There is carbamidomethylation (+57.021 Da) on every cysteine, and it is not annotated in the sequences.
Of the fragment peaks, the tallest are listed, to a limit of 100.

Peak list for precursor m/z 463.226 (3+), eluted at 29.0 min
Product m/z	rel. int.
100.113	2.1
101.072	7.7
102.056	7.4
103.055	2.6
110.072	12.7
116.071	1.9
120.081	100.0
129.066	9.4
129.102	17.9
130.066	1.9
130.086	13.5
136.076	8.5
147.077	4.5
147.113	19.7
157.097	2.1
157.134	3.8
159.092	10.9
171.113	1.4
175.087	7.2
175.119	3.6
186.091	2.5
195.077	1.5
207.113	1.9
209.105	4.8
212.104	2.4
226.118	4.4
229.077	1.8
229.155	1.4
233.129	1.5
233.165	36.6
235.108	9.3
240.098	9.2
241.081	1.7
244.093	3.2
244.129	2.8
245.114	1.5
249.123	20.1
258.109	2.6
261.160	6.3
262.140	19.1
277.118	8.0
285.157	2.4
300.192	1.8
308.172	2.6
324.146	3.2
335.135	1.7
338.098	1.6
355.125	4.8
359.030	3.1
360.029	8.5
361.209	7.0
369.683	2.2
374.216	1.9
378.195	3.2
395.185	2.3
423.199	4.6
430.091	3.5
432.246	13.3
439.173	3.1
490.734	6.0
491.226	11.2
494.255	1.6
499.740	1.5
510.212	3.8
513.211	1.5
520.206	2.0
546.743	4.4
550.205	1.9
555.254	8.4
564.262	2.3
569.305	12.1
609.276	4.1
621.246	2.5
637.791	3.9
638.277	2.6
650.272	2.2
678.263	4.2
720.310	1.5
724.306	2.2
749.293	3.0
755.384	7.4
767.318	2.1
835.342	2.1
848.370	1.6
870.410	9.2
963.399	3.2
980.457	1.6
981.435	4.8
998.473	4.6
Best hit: LFEQDWHAVDK
Probability correct: 0.99
Close rivals: none close
PTMs: none
Chemical formula: C64H90N16O19
Matched intensity: 75%
From protein: Uncharacterized protein (MXAN_6084, Q1CZF4)
Location: 84-94
Precursor neutral mass: 1386.656 Da
Order not shown by the fragments: none
Labelled peaks: 147.113 y1 | 262.140 y2 | 361.209 y3 | 432.246 y4 | 569.305 y5 | 285.157 y5²⁺ | 755.384 y6 | 378.195 y6²⁺ | 870.410 y7 | 998.473 y8 | 499.740 y8²⁺ | 564.262 y9²⁺ | 637.791 y10²⁺ | 261.160 b2 | 129.102 y1-H2O | 130.086 y1-NH3 | 244.129 y2-H2O | 245.114 y2-NH3 | 369.683 y6-NH3²⁺ | 980.457 y8-H2O | 981.435 y8-NH3 | 490.734 y8-H2O²⁺ | 491.226 y8-NH3²⁺ | 555.254 b9-NH3²⁺ | 233.165 a2 | 171.113 AV internal | 209.105 HA internal | 240.098 EQ-H2O internal | 244.093 QD internal | 249.123 FE-CO internal | 258.109 EQ internal | 277.118 FE internal | 308.172 HAV internal | 324.146 WH internal | 395.185 WHA internal | 423.199 HAVD internal | 439.173 DWH internal | 494.255 WHAV internal | 510.212 DWHA internal | 520.206 FEQD internal | 101.072 imm Q | 102.056 imm E | 110.072 imm H | 120.081 imm F | 159.092 imm W

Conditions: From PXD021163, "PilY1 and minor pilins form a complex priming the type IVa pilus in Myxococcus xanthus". Organism(s): Myxococcus xanthus DK 1622. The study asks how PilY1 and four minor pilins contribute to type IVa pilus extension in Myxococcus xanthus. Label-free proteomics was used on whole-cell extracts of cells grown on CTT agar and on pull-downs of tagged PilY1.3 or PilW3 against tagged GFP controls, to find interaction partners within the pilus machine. Sample details: strain: DK1622 derivative. For digestion, trypsin was used. Run on Q Exactive.